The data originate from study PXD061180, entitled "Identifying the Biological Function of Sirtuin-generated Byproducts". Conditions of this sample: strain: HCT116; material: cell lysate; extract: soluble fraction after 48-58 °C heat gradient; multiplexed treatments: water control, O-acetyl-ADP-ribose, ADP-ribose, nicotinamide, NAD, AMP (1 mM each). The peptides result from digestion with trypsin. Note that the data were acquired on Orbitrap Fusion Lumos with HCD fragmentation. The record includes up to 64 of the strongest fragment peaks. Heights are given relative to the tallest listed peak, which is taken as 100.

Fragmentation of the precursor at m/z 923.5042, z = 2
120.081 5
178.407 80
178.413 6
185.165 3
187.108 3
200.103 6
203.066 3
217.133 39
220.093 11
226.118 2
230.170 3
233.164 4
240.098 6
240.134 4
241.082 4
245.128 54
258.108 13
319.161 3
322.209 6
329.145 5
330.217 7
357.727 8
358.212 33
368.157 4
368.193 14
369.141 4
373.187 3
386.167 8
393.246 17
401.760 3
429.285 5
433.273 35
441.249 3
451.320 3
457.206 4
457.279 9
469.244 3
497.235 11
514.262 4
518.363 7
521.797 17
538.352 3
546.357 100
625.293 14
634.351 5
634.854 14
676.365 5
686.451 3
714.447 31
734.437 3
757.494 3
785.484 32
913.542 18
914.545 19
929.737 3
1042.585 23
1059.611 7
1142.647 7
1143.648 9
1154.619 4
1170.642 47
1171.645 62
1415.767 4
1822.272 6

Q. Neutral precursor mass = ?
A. M = (m/z − 1.00728) × 2 = 1844.994 Da.

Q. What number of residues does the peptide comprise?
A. Length: 14 residues.

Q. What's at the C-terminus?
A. Asparagine, N.

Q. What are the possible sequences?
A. (tmtpro)-QIPAAQEQPFIVSN
Conf.: confident

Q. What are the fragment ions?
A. F immonium (120.081), y2-NH3 (203.066), y2 (220.093), PAA internal (240.134), y3 (319.161), AQE internal (329.145), PFI internal (358.212), QEQ-H2O internal (368.157), PAAQ internal (368.193), QPF internal (373.187), QEQ internal (386.167), b1 (433.273), AQEQ internal (457.206), PFIV internal (457.279), PAAQE internal (497.235), a2 (518.363), b2 (546.357), PAAQEQ internal (625.293), y6 (676.365), a4 (686.451), b4 (714.447), a5 (757.494), b5 (785.484), b6 (913.542), b6 M+1 (914.545), b7 (1042.585), a8 (1142.647), a8 M+1 (1143.648), b8 (1170.642), b8 M+1 (1171.645)

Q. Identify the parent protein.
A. Integrin alpha-2 (ITGA2, P17301), residues 805 to 818.

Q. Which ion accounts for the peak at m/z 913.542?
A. Peak m/z 913.542 -> b6: the first 6 residues (QIPAAQ), charge 1+.

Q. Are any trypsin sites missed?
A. No missed sites.

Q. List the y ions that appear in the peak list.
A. y2, y3 and y6.